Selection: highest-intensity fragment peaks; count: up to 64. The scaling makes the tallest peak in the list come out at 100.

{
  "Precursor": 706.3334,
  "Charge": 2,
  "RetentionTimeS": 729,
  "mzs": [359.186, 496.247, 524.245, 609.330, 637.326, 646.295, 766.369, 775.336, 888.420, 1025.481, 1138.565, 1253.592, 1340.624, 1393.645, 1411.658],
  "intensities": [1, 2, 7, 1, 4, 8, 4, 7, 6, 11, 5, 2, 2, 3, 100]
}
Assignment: ASDIHIEPMENR [confident, 99%]
Modified residues: none; Elemental formula: C58H94N18O21S; Calculated mass: 1410.6562 Da; Precursor error: -2.8 ppm; Intensity explained: 97%; Cleavages seen: 7 of 11; Measured neutral mass: 1410.652 Da
Assigned peaks:
- a5, 496.247
- b5, 524.245
- a6, 609.330
- b6, 637.326
- y5, 646.295
- b7, 766.369
- y6, 775.336
- y7, 888.420
- y8, 1025.481
- y9, 1138.565
- y10, 1253.592
- y11, 1340.624
- p, 1411.658

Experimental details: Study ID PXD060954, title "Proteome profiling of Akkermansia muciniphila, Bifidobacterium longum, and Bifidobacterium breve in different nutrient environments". The origin of the sample is Akkermansia muciniphila ATCC BAA-835. The study asks how glycans shape growth and protein expression of Akkermansia muciniphila, Bifidobacterium breve and Bifidobacterium longum in monoculture and pairwise co-culture. Cultures were grown anaerobically for 24 h in BHI base medium alone or with glucose + N-acetylglucosamine, mucin or arabinoxylan, with three biological replicates each, and analysed by label-free proteomics. Sample conditions: strain: ATCC BAA-835; treatment: monoculture; medium: BHI base medium; material: cell pellet; time: 24 h. Digestion of the proteins employed trypsin. Spectra were acquired on timsTOF Pro.